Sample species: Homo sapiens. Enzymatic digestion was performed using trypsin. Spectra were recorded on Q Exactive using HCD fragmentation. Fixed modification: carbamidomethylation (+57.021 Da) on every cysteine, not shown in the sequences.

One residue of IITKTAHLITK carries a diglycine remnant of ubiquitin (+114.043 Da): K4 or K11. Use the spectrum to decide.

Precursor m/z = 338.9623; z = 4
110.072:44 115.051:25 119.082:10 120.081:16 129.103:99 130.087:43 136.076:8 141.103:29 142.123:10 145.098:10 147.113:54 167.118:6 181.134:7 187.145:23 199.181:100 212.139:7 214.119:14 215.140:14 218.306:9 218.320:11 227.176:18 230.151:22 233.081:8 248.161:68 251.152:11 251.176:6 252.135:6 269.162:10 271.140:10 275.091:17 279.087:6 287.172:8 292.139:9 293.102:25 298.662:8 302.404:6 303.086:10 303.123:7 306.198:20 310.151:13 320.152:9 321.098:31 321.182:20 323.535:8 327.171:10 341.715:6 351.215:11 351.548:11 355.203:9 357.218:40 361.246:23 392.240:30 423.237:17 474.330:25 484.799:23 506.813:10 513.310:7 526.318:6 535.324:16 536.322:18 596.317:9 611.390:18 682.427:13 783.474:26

With the modification on K4 there is a fit to y1 at 147.113, y2 at 248.161 and y7(2+) at 392.240; with it on K11 there is not. The modification sits at K4, so the peptide is IITK[GG]TAHLITK.

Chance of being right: 99%
Labelled peaks:
110.07: Imm-H
129.10: y1-18
130.09: y1-17
147.11: y1
187.15: IT-28 internal
199.18: a2
215.14: IT internal
227.18: b2
230.15: y2-18
248.16: y2
251.15: HL internal
292.14: TAH-18 internal
306.20: y5(2+)
310.15: TAH internal
341.72: y6(2+)
361.25: y3
392.24: y7(2+)
423.24: TAHL internal
474.33: y4
513.31: y8(2+)
611.39: y5
682.43: y6
783.47: y7